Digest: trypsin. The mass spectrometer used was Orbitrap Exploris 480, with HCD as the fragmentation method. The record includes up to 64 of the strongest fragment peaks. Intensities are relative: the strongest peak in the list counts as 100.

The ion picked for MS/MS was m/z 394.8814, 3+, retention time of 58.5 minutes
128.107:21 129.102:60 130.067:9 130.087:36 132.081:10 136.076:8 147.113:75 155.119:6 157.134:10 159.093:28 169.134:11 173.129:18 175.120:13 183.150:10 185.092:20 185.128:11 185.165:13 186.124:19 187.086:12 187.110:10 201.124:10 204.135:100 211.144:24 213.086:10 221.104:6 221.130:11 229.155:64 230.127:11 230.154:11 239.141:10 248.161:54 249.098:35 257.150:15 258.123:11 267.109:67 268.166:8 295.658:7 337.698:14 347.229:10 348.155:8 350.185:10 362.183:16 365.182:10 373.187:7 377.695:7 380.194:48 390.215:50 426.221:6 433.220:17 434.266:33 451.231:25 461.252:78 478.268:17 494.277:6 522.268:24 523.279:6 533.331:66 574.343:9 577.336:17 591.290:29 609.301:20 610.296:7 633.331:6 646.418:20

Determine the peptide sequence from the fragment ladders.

The precursor at m/z 394.8814 with charge 3+ has a neutral mass of 1181.622 Da.

y-ion ladder, read starting at the C-terminus, from H2O plus a proton (19.018):
y1 147.113: +128.095 = K
y2 204.135: +57.022 = G
y3 390.215: +186.080 = W
y4 461.252: +71.037 = A
The gap from the last y ion to the whole peptide (MH+) is 721.38, which corresponds to a gap of unknown composition

b ladder from the N-terminus, baseline proton = 1.007:
b2 267.109: +266.102 = tentatively E + H, order unknown
b3 380.194: +113.085 = L/I
b4 451.231: +71.037 = A
b5 522.268: +71.037 = A
b6 609.301: +87.033 = S

b 609.301 plus y 461.252 differs from the neutral mass plus two protons by 113.08 = L/I

Partial sequence: <266.102>LAASLAWGK. I and L are not distinguished.

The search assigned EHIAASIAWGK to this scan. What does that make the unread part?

The gap of 266.102 is EH, calculated 266.102.
Peptide mass: 1181.619 Da (calculated).

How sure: high
Matched peaks: y2 = 204.135; y4 = 461.252; y1 = 147.113; b2 = 267.109; y1-18 = 129.102; y3 = 390.215; b3 = 380.194; y1-17 = 130.087; b2-18 = 249.098; b6-18 = 591.290; W immonium = 159.093; b4 = 451.231; b5 = 522.268; b6 = 609.301; y2-18 = 186.124; int SI-28 = 173.129; b4-18 = 433.220; b3-18 = 362.183; int AW = 258.123; int IA = 185.128; int AW-28 = 230.127; int IA-28 = 157.134; y2-17 = 187.110; int SI = 201.124; y3-17 = 373.187